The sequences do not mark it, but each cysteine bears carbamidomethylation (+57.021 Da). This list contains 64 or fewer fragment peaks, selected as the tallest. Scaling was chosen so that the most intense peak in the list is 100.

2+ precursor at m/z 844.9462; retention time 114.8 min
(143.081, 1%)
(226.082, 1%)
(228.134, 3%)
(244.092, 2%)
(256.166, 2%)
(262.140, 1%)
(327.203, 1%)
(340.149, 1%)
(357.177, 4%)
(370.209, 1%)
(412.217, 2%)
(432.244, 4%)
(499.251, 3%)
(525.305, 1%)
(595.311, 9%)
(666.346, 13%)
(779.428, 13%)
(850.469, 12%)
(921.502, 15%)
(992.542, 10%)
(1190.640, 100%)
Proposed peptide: (carb)-VINEPTAAALAYGLDK
Estimated probability: 85%
Other contenders: none found
Modifications: carbamylation on the N-terminus
Formula: C75H121N19O25
Mass error: -0.2 ppm
Bonds covered: 12 of 15
Species: Homo sapiens
Residues whose order the peaks leave open: P5-T6, G13-L14, D15-K16
Peak assignments:
ion	m/z
b(1)	143.081
int NE-H2O	226.082
int IN	228.134
int NE	244.092
b(2)	256.166
y(2)	262.140
int AAAL	327.203
int INE	357.177
b(3)	370.209
int PTAAA	412.217
y(4)	432.244
b(4)	499.251
int PTAAAL	525.305
y(5)	595.311
y(6)	666.346
y(7)	779.428
y(8)	850.469
y(9)	921.502
y(10)	992.542
y(12)	1190.640

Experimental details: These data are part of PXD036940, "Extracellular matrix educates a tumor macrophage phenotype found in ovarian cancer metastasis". The analysed material came from Homo sapiens. Experimental condition: clinical group: ovarian cancer metastasis; extract: ECM enrichment, urea solubilization, trypsin digest. enzyme=trypsin. Recorded on Q Exactive.